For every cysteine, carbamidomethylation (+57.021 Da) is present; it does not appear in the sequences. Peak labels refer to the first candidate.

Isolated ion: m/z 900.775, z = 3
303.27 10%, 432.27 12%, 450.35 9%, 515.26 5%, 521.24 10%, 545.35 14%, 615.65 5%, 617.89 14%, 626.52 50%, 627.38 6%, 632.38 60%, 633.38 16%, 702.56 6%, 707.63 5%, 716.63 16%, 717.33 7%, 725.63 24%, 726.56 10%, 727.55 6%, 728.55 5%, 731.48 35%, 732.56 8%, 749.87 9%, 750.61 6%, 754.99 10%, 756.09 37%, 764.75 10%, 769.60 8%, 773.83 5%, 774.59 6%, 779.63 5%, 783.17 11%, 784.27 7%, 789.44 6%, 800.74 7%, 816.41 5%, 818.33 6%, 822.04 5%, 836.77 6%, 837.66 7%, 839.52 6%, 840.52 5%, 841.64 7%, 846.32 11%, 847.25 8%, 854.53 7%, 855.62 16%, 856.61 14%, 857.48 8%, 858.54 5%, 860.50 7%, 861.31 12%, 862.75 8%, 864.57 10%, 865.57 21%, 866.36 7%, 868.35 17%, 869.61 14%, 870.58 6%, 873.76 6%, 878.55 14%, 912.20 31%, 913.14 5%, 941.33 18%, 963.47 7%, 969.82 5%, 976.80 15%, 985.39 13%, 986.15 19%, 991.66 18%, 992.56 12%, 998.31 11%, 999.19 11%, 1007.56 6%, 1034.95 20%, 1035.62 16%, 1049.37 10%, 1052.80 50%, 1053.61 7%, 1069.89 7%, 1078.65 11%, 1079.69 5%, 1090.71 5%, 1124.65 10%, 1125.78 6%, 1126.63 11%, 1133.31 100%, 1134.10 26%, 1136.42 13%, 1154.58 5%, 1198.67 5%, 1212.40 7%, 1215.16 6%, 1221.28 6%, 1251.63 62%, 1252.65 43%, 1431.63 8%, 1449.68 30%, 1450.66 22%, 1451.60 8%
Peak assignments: y2+ +QR (303.27) | y3+ +E (432.27) | y4+ +L (545.35) | y5+ +S (632.38) | y6+ +V (731.48) | y7+ +F (878.55) | y8+ +L (991.66) | y9+ +Y (1154.58) | y13++ (783.17) | y18++ (1090.71) | b4+ (450.35) | b5+ +A (521.24) | b9+ (1007.56) | b10+ +E (1136.42) | b11++ +D (626.52) | b13+ +PT (1449.68) | b15++ +PY (855.62) | b16++ +L (912.20) | b17++ +F (985.39) | b18++ +V (1034.95) | b19++ +S (1078.65) | y7-H2O+ (860.50) | y21-H2O++ (1215.16) | b13-H2O+ (1431.63) | y12-H2O++ or b13-H2O++ (716.63) | y12++ or b13++ (725.63) | b11+ or y10+ (1251.63) | y5+ 13C (633.38) | y6+ 13C (732.56) | y8+ 13C (992.56) | b13+ 13C (1450.66)
Candidate: [+27.9949]-PKPVANQEDEDPTPYLFVSLEQR
ID confidence: fair, 70%

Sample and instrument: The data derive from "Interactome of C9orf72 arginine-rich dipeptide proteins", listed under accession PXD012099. Sample: Drosophila melanogaster. The study identifies in vivo interaction partners of the toxic C9orf72 arginine-rich dipeptide repeat proteins (polyGR, polyPR) in adult Drosophila neurons. Tagged dipeptide proteins were expressed in adult neurons and purified by tandem affinity purification for LC-MS/MS, with polyGA as negative control and three independent replicates. The peptides come from proteins digested with trypsin. Setup: LTQ Orbitrap Velos, CID. The fragment scans are low resolution (about ±0.5 m/z).